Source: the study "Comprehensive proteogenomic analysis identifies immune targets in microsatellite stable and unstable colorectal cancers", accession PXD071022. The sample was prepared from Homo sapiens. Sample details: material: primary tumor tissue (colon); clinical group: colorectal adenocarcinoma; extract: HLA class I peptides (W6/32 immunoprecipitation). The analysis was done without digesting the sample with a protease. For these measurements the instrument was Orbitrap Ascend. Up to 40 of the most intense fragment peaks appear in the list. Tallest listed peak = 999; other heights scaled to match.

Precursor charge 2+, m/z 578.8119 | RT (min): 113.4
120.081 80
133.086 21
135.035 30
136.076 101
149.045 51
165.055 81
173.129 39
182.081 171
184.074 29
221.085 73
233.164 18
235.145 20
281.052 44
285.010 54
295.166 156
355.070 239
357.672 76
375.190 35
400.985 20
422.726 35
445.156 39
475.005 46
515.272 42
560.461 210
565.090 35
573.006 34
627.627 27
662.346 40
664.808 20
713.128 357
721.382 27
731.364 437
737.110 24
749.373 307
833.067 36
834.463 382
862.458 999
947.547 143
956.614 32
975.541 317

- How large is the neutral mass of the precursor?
  In daltons, 1155.609, from (m/z − 1.00728) × 2.

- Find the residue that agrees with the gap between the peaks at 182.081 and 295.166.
  The spacing of 113.085 matches leucine or isoleucine (L/I), whose residue mass is 113.084.

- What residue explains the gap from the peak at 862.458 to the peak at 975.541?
  The residue matching the gap of 113.083 is leucine or isoleucine (L/I), residue mass 113.084.

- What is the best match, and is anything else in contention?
  RFPNFSILY (99%)

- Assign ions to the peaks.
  {"y(1) +Y": 182.081, "y(2) +L": 295.166, "b(4)": 515.272, "b(5) +F": 662.346, "b(6) +S": 749.373, "b(6)^2": 375.190, "b(7) +I": 862.458, "b(8) +L": 975.541, "b(6)-H2O": 731.364, "b(7)-H2O^2": 422.726, "a(6)": 721.382, "a(7)": 834.463, "a(8)": 947.547, "immonium F": 120.081, "immonium Y": 136.076}

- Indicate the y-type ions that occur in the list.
  y1 and y2.